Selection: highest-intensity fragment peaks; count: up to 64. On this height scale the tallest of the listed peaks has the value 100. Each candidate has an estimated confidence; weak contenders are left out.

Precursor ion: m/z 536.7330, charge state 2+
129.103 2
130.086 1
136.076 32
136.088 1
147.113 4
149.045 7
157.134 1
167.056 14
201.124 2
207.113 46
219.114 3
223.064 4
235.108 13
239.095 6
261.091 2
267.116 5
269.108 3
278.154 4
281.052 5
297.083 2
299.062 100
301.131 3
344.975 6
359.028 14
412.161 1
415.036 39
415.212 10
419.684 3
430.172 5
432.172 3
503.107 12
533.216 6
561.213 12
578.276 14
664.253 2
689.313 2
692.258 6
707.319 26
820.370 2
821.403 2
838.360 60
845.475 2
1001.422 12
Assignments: y1-H2O at 129.10 | y1-NH3 at 130.09 | Imm-Y at 136.08 | y1 at 147.11 | a2 at 207.11 | b2 at 235.11 | internal-ME at 261.09 | internal-HM at 269.11 | y2 at 278.15 | internal-YH at 301.13 | internal-EYH-H2O at 412.16 | y3 at 415.21 | y6²⁺ at 419.68 | internal-EYH at 430.17 | internal-YHM at 432.17 | internal-MEYH at 561.21 | y4 at 578.28 | y5-H2O at 689.31 | y5 at 707.32 | y6 at 838.36 | y7 at 1001.42
Best candidate: AYMEYHMK (0.99)
Modified residues: none | Monoisotopic mass: 1071.4518 Da | Matched intensity: 52% | Bonds covered: 7 of 7 | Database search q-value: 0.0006 | Measured neutral mass: 1071.451 Da

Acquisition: Species in the dataset: Spodoptera frugiperda and Trichoplusia ni. Digestion protease: trypsin. Peaks come from MaxQuant's processed lists, in which most multiply charged fragments are given as 1+.